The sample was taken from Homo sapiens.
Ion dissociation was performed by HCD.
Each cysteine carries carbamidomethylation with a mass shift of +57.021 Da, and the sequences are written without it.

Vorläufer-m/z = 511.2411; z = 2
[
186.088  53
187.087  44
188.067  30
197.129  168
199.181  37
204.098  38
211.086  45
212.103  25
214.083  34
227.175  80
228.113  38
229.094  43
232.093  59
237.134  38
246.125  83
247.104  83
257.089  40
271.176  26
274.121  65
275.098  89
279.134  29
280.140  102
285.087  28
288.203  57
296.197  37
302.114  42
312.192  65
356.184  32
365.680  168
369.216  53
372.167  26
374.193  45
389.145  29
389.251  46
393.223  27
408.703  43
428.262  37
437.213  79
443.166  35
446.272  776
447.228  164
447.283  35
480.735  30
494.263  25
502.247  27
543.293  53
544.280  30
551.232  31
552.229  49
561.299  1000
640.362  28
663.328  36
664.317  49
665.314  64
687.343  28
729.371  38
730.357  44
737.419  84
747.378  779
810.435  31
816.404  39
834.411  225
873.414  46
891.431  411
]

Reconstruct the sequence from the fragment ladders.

The precursor has m/z 511.2411 and charge 2+, which gives a neutral mass of 1020.468 Da.

y series, reading in from the C-terminus, initial value water plus a proton (19.018):
y2 288.203: +269.185 = a gap that could be L/I + R
y3 389.251: +101.048 = T
y4 446.272: +57.021 = G
y5 561.299: +115.027 = D
y6 747.378: +186.079 = W
y7 834.411: +87.033 = S
y8 891.431: +57.020 = G
Delta mass, final y ion to intact peptide (MH+): 130.04 = S with the terminal +43.01

b series (read from the N-terminus; start 1.007, a proton):
b? 188.067: +187.060 = a gap, not read here
b? 275.098: +87.031 = S

Partial sequence: [Carbamyl]-SGSWDGT[269.185].

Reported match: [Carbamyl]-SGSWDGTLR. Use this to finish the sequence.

269.185: LR, 269.185 by calculation
The whole peptide comes to 1020.462 Da, against 1020.468 measured.

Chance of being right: 0.99
Labelled peaks: 188.067 b2+, 246.125 internal SW-CO, 247.104 a3+, 257.089 b3-H2O+, 271.176 y2-NH3+, 274.121 internal SW, 275.098 b3+, 288.203 y2+, 302.114 internal WD, 365.680 y6-NH3++, 374.193 y6++, 389.145 internal SWD, 389.251 y3+, 408.703 y7-H2O++, 428.262 y4-H2O+, 437.213 y8-H2O++, 443.166 b4-H2O+, 446.272 y4+, 543.293 y5-H2O+, 561.299 y5+, 729.371 y6-H2O+, 730.357 y6-NH3+, 747.378 y6+, 816.404 y7-H2O+, 834.411 y7+, 873.414 y8-H2O+, 891.431 y8+